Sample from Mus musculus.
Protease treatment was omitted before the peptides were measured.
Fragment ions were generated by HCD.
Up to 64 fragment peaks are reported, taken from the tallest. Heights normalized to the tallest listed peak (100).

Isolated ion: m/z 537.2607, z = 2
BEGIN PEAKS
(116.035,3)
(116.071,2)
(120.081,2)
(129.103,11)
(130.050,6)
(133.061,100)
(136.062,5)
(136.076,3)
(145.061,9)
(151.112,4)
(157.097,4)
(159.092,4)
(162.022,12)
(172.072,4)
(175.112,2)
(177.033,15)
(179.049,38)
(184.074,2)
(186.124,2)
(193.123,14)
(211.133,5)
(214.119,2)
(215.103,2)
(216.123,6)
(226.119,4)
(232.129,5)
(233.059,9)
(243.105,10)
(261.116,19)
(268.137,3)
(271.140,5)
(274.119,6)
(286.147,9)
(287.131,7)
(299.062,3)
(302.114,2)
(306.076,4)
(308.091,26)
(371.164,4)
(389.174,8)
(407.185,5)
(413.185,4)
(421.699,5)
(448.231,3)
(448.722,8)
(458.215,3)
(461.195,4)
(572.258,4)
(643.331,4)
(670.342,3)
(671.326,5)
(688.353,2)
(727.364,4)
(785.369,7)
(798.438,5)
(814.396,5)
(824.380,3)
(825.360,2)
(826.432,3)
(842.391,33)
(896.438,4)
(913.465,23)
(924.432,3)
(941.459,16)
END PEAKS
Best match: DWRNVNGVN
ID confidence: 99%
Mods: none | Chemical formula: C45H68N16O15 | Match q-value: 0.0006 | From protein: Cathepsin Z (Ctsz, Q9WUU7) | Organism: Mus musculus | Residues the ladder does not order: D1-W2
Assigned peaks: 116.035 is y1-NH3, 133.061 is y1, 159.092 is immonium W, 214.119 is y2-H2O, 215.103 is y2-NH3, 232.129 is y2, 271.140 is y3-H2O, 274.119 is a2, 302.114 is b2, 413.185 is b7-NH3^2, 421.699 is b7^2, 458.215 is b3, 572.258 is b4, 643.331 is a5, 671.326 is b5, 785.369 is b6, 814.396 is a7, 824.380 is b7-H2O, 825.360 is b7-NH3, 842.391 is b7, 913.465 is a8, 924.432 is b8-NH3, 941.459 is b8